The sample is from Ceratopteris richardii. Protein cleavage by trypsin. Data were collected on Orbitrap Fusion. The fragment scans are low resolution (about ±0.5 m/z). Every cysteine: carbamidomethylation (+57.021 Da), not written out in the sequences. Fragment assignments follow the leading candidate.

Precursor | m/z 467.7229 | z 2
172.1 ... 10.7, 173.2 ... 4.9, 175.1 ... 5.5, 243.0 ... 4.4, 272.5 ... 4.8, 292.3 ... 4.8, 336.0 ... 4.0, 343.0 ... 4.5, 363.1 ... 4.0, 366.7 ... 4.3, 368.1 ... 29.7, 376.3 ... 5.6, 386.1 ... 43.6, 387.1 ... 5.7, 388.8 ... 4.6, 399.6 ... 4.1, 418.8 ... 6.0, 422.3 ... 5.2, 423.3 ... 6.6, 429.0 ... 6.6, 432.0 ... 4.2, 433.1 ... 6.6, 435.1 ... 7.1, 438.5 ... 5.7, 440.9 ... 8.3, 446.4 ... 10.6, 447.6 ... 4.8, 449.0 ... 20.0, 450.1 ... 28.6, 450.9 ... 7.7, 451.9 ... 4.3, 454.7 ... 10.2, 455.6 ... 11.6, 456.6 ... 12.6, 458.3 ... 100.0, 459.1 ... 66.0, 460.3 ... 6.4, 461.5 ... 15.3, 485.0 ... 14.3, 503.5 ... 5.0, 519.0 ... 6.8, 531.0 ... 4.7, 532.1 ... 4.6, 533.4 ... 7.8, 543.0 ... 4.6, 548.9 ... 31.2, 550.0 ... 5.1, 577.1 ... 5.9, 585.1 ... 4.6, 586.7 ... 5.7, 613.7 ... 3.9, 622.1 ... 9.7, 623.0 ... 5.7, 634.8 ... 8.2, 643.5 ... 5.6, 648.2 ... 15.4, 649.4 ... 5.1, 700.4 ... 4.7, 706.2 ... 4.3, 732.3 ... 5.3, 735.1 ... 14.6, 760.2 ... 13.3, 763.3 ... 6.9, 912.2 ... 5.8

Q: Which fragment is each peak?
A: y1 (175.1), y3 (386.1), y5 (648.2), y6 (763.3), b2 (172.1), b4 (450.1), b7 (760.2), y3-H2O (368.1), b4-H2O (432.0), b4-NH3 (433.1), b5-H2O (531.0), a7 (732.3), p-H2O^2 (458.3), y3+i (387.1), b4+i (450.9), y5+i (649.4)

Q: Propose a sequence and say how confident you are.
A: NGDYVPNR
Estimated probability: 99%